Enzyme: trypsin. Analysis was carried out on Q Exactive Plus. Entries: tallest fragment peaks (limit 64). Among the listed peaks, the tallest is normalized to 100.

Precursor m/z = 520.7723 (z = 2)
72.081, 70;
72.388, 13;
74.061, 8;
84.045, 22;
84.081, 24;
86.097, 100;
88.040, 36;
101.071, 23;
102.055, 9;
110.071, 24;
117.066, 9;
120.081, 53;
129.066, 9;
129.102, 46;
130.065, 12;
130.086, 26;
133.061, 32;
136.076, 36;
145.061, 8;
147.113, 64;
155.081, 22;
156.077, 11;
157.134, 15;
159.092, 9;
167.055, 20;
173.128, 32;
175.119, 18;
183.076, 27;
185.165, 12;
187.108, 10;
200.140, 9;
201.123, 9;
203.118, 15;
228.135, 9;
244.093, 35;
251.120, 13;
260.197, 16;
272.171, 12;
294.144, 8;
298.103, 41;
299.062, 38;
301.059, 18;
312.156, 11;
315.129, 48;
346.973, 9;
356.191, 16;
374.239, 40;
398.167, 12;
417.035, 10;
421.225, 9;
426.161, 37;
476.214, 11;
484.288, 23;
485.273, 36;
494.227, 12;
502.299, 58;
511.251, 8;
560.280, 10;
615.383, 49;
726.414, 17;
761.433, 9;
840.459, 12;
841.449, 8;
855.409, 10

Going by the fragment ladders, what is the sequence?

The neutral mass is 1039.530 Da for the 2+ precursor at m/z 520.7723.

From a start of water plus a proton (19.018), the y ions read from the C-terminal end:
y1 147.113: +128.095 = K
y2 260.197: +113.084 = L/I
y3 374.239: +114.042 = N
y4 502.299: +128.060 = Q
y5 615.383: +113.084 = L/I
Between the last y ion and the whole peptide (MH+): 425.15 = a gap that this step does not resolve

b series, read from the N-terminus, starting from a proton (1.007):
b? 183.076: +182.069 = a gap that this step does not resolve
b? 298.103: +115.027 = D
b? 426.161: +128.058 = Q

The steps fix [182.069]DQLQNLK, where a mass stands for residues that they leave open. Mass does not tell L from I, so L stands for either.

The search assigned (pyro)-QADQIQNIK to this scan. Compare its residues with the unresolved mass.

Gap 182.069 -> (pyro)-QA (182.069)
Whole peptide: calculated 1039.530 Da, measured 1039.530.

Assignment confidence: secure
Ion assignments:
84.045	a1
84.081	Imm-K-NH3
86.097	Imm-L/I
88.040	Imm-D
101.071	Imm-Q
129.102	y1-H2O
130.086	y1-NH3
147.113	y1
155.081	a2
183.076	b2
260.197	y2
298.103	b3
315.129	ADQ internal
356.191	IQN internal
374.239	y3
398.167	a4
421.225	y7-NH3^2
426.161	b4
484.288	y4-H2O
485.273	y4-NH3
502.299	y4
615.383	y5
726.414	y6-NH3
840.459	y7-H2O
841.449	y7-NH3